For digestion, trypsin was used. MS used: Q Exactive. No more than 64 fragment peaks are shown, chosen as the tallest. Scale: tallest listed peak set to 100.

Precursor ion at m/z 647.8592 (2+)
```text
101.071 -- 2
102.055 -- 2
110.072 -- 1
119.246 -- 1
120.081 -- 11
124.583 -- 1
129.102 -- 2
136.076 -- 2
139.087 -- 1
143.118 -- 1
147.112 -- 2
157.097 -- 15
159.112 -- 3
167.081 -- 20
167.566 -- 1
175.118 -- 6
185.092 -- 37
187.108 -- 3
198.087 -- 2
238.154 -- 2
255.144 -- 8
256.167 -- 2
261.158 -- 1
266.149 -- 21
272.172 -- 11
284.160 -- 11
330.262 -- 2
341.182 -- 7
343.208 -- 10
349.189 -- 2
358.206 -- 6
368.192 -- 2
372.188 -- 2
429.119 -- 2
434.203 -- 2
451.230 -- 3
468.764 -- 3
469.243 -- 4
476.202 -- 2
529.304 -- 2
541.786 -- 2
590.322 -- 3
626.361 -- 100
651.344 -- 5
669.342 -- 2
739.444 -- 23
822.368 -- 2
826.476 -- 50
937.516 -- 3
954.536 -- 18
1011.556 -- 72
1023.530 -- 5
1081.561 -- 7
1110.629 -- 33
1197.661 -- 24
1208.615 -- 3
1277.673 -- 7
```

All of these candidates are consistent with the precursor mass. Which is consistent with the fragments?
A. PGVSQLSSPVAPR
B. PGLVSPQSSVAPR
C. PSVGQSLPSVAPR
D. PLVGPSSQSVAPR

Answer C: PSVGQSLPSVAPR. Totals of matched b and y ions: 10 for A, 6 for B, 15 for C and 6 for D.

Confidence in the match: 99%
Annotated peaks: y1+ +R 175.118, y2+ +P 272.172, y3+ +A 343.208, y5+ +SV 529.304, y6+ +P 626.361, y7+ +L 739.444, y8+ +S 826.476, y9+ +Q 954.536, y10+ +G 1011.556, y11+ +V 1110.629, y12+ +S 1197.661, b2+ +PS 185.092, b3+ +V 284.160, b4+ +G 341.182, b5+ +Q 469.243, y2-NH3+ 255.144, y9-NH3+ 937.516, y9-H2O++ 468.764, y12-H2O++ 590.322, b2-H2O+ 167.081, b3-H2O+ 266.149, b5-H2O+ 451.230, b7-H2O+ 651.344, a2+ 157.097, a3+ 256.167, int(SV-CO) 159.112, int(SV) 187.108, int(SVGQ) 372.188, Q immonium 101.071